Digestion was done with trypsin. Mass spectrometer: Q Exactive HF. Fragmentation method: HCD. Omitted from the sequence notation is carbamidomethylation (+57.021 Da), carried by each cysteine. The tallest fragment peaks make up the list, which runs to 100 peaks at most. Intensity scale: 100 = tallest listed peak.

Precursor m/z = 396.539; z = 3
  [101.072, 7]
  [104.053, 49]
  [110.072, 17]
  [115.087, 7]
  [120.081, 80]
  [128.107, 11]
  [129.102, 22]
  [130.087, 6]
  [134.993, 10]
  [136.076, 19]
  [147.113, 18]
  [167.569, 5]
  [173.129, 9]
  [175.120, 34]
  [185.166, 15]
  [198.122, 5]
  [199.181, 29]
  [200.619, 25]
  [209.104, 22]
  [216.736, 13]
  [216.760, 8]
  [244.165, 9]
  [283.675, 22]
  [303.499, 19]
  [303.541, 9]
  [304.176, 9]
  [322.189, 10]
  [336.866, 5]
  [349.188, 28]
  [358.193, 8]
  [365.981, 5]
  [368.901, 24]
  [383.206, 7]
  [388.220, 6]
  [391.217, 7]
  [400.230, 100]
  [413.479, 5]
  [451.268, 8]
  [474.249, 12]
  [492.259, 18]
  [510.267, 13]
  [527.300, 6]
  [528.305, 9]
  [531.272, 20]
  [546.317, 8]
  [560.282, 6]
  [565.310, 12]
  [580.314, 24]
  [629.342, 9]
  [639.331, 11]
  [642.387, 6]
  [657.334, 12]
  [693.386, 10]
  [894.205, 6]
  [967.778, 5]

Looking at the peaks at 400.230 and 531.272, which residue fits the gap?
gap=131.042; residue=methionine (M); residue mass=131.040

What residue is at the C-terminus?
Residue: arginine (R).

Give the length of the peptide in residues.
10 residues.

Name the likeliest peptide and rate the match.
1. HAISTFMPQR (confidence 99%)

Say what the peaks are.
400.230: y_3
120.081: Imm-F
104.053: Imm-M
175.120: y_1
200.619: y_3++
209.104: b_2
531.272: y_4
492.259: b_5-H2O
110.072: Imm-H
510.267: b_5
657.334: b_6
639.331: b_6-H2O
322.189: b_3
304.176: b_3-H2O
629.342: a_6
101.072: Imm-Q
383.206: y_3-NH3